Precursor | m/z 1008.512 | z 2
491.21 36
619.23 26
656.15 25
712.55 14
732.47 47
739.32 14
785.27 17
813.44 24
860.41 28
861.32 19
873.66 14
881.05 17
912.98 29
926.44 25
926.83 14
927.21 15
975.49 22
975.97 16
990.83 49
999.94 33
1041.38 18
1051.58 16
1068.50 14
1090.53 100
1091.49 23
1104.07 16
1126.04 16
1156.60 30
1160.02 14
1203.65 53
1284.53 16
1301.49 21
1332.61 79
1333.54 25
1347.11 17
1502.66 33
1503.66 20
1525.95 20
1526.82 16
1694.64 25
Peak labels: y5 = 491.21, y6 = 619.23, y7 = 732.47, y8-H2O or a8 = 785.27, b8 = 813.44, y9 = 860.41, y9 M+1 = 861.32, b9 = 926.44, y10 = 975.49, precursor-H2O++ = 999.94, b10 = 1041.38, y11 = 1090.53, y11 M+1 = 1091.49, b11 = 1156.60, y12 = 1203.65, b13 = 1284.53, y13 = 1332.61, y13 M+1 = 1333.54, y15 = 1502.66, y15 M+1 = 1503.66, b15 = 1525.95, b15 M+1 = 1526.82
Suggested sequence: LLASEGIEIDDGALQSSAAR
Match confidence: probable, 90%
Other contenders: none
Molecular formula: C84H142N24O33; Calculated monoisotopic mass: 2015.0171 Da; Explained intensity: 67%; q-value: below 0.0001; Precursor neutral mass: 2015.009 Da; Order not fixed by the main ion series: L1-E5, G6-I7, G12-A13, S16-R20

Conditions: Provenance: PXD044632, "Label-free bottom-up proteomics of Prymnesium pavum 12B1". Sample: Prymnesium parvum. Proteins were cut into peptides with trypsin. The fragmentation method was CID, and the measurements were made on Orbitrap Fusion. MS2 resolution: low (0.5 m/z tolerance).